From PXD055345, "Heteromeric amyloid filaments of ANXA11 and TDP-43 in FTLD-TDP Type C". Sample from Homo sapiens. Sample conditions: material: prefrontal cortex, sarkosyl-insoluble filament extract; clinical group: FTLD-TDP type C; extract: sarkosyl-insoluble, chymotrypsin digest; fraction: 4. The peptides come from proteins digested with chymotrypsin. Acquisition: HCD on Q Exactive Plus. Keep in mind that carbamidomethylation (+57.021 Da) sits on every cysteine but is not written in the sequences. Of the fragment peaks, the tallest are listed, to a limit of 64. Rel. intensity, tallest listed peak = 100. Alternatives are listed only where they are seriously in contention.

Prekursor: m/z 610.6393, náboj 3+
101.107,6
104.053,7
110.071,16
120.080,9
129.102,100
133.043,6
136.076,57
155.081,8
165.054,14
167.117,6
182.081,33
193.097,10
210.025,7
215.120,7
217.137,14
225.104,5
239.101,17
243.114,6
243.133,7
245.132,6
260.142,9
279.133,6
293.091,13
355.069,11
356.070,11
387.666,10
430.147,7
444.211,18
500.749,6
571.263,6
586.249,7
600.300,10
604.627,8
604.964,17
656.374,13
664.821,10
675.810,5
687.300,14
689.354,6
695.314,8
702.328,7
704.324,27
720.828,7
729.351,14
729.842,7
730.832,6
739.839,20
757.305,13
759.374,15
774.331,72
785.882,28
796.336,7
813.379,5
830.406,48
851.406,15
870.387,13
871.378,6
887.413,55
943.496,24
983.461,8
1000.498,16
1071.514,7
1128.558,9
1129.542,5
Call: KMIEEAGAIISTRHCN
Posterior probability: 99%
Elemental formula: C75H128N24O25S2 | Mass error: +2.0 ppm | Matched intensity: 56% | Bond coverage: 14 of 15 | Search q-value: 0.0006 | Source protein: Cytosolic acyl coenzyme A thioester hydrolase (ACOT7, O00154) | Position in protein: 78-93 | Termini: one end was not made by the enzyme | Order not shown by the fragments: C15-N16
Annotated peaks: 101.11 = a1, 104.05 = immonium M, 110.07 = immonium H, 133.04 = immonium C(cam), 217.14 = internal-MI-CO, 243.11 = b2-NH3, 243.13 = internal-IE, 245.13 = internal-MI, 260.14 = b2, 293.09 = y2, 387.67 = y6²⁺, 430.15 = y3, 444.21 = y7²⁺, 500.75 = y8²⁺, 586.25 = y4, 600.30 = y11²⁺, 604.63 = prec-H2O³⁺, 604.96 = prec-NH3³⁺, 664.82 = y12²⁺, 687.30 = y5, 720.83 = y13-NH3²⁺, 729.35 = y13²⁺, 757.31 = y6-NH3, 759.37 = b7, 774.33 = y6, 785.88 = y14²⁺, 813.38 = b8-NH3, 830.41 = b8, 851.41 = y15²⁺, 870.39 = y7-NH3, 887.41 = y7, 943.50 = b9, 983.46 = y8-NH3, 1000.50 = y8, 1128.56 = y10